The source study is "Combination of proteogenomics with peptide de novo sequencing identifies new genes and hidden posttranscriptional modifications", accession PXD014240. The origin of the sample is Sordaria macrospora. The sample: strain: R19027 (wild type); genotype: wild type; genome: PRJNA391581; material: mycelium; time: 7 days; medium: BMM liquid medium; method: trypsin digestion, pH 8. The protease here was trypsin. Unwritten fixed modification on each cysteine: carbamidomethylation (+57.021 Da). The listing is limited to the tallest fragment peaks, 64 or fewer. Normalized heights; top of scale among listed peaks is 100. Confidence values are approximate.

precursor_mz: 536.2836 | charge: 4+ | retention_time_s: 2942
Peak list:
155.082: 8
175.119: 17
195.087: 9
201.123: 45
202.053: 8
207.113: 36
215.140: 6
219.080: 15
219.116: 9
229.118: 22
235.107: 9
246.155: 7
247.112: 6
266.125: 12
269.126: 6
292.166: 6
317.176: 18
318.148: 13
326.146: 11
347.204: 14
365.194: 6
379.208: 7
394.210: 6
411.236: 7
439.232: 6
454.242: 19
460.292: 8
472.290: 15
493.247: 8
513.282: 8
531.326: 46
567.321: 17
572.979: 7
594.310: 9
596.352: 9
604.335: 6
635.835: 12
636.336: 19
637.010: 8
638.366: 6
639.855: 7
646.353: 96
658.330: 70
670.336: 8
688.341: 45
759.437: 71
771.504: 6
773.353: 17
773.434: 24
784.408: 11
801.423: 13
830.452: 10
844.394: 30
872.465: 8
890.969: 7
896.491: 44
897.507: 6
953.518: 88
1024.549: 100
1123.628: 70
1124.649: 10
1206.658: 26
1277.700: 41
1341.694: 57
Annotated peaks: internal PG (155.082), y1 (175.119), internal GH (195.087), internal ID-CO (201.123), a2 (207.113), internal LT (215.140), internal AM[+15.9949] (219.080), internal M[+15.9949]V-CO (219.116), internal ID (229.118), b2 (235.107), y2 (246.155), internal M[+15.9949]V (247.112), internal AGH (266.125), internal PGN (269.126), internal YK (292.166), internal AM[+15.9949]V (318.148), internal PGNG (326.146), y3 (347.204), internal VAGH (365.194), internal AGHI (379.208), internal PGNGL (439.232), y4 (460.292), y5 (531.326), y12++ (635.835), y6 (646.353), b7-H2O (670.336), b7 (688.341), y7 (759.437), a8 (773.434), b8-NH3 (784.408), b8 (801.423), b9 (872.465), y8 (896.491), y9 (953.518), y10 (1024.549), y11 (1123.628), y12-CH4SO (1206.658), y13-CH4SO (1277.700), y13 (1341.694)
Assignment: AYKPGNGLAM[+15.9949]VAGHIDALTAR
Chance of being right: 99%
PTMs: oxidation on M10
Formula: C93H152N28O28S
Calculated monoisotopic mass: 2141.1052 Da
Mass error: +0.1 ppm
Order not shown by the fragments: A1-Y2, K3-G7